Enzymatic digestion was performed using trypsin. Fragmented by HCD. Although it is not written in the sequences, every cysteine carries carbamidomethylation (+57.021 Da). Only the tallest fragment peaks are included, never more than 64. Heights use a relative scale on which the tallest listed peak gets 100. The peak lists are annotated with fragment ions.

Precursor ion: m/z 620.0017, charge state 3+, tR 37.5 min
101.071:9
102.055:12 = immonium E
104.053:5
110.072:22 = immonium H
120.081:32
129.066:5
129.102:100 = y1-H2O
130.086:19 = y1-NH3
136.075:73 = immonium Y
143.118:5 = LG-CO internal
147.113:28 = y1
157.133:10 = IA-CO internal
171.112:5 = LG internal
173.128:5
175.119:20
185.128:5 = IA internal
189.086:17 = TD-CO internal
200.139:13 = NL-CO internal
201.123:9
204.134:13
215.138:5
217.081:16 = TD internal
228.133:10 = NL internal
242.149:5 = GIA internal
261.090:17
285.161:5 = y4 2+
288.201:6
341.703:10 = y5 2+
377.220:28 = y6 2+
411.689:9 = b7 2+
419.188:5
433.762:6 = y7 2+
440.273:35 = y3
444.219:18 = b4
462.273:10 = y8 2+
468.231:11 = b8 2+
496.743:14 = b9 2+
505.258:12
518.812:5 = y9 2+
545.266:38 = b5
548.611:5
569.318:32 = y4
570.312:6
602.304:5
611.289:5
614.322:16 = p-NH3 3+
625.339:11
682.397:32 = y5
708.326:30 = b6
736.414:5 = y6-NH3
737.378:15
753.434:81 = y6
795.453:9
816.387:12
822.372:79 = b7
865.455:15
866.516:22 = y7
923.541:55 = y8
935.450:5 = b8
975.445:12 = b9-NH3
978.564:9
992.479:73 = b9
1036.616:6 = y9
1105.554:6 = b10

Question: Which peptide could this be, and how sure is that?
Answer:
1. RATDTYNLGIALEHRK (0.99)

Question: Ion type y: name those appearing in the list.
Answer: y1, y3, y4, y5, y6, y7, y8 and y9.

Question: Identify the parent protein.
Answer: EF-hand calcium-binding domain-containing protein 3 (EFCAB3, Q8N7B9), residues 333 to 348.

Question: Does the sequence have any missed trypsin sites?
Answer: Yes: after R1 and R15 (2 in all).